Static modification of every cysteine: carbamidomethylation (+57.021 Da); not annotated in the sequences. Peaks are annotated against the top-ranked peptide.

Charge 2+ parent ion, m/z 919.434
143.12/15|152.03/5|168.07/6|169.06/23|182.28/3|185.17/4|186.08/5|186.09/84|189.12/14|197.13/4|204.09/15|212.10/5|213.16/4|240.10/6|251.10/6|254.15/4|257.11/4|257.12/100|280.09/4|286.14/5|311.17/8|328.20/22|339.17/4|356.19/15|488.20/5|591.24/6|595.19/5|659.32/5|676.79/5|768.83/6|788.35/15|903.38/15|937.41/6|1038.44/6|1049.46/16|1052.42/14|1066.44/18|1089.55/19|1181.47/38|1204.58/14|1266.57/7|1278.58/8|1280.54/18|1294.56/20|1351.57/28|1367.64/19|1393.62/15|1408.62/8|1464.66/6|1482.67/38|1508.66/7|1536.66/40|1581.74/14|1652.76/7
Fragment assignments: b2-NH3 at 169.06; int(IV-CO) at 185.17; b2 at 186.09; y2 at 189.12; int(IV) at 213.16; b3-NH3 at 240.10; b3 at 257.12; int(AVD) at 286.14; a4 at 328.20; b4-NH3 at 339.17; b4 at 356.19; int(TQEE) at 488.20; b14²⁺ at 768.83; b10 at 1049.46; y10 at 1089.55; y11 at 1204.58; b12 at 1278.58; y12 at 1367.64; y13-H2O at 1464.66; y13 at 1482.67; a14 at 1508.66; b14 at 1536.66; y14 at 1581.74
Matches:
  GQAVDYDGSRTQEEIVA | 0.99
Modified residues: none | Chemical formula: C76H120N22O31 | Cleavages seen: 10 of 16 | Source protein: Protein disulfide-isomerase A4 (Pdia4, P08003) | Protein positions: 139-155 | Neutral mass: 1836.853 Da

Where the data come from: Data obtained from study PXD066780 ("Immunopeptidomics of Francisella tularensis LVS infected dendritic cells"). Which protease was used? None; the peptides were measured undigested. Tandem mass spectra were obtained on Q Exactive.